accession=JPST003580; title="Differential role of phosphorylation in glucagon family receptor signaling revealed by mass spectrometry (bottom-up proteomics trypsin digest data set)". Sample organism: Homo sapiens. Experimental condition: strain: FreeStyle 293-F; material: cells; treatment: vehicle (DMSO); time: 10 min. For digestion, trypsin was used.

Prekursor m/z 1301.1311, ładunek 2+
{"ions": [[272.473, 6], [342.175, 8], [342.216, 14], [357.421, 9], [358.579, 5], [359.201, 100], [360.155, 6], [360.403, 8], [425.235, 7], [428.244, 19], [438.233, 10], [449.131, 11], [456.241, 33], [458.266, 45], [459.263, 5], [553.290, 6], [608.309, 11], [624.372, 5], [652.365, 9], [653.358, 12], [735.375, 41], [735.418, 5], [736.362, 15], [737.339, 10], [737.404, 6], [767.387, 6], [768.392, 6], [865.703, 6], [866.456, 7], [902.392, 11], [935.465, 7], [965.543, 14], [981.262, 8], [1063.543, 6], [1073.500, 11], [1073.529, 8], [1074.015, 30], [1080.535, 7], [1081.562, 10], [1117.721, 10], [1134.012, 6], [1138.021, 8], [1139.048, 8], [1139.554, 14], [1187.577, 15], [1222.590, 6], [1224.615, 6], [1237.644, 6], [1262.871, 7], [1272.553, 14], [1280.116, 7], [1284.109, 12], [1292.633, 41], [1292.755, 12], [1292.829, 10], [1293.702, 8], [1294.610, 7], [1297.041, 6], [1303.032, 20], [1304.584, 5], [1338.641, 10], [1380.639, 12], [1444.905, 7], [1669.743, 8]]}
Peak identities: 359.201 y_3, 458.266 y_4, 735.375 y_6, 1292.633 parent-NH3²⁺, 456.241 b_4, 428.244 a_4, 1187.577 y_22²⁺, 965.543 b_9, 1380.639 b_13, 438.233 b_4-H2O, 652.365 b_6, 342.175 y_3-NH3, 1073.529 y_20²⁺, 1138.021 y_21²⁺, 425.235 internal VEPV, 1080.535 b_10, 866.456 b_8, 1063.543 y_9, 553.290 b_5, 767.387 b_7, 768.392 b_7 isotope
Leading candidate: [+57.0215]-GLVEPVDVVDNADGTQTVNYVPSR
Conf.: 65%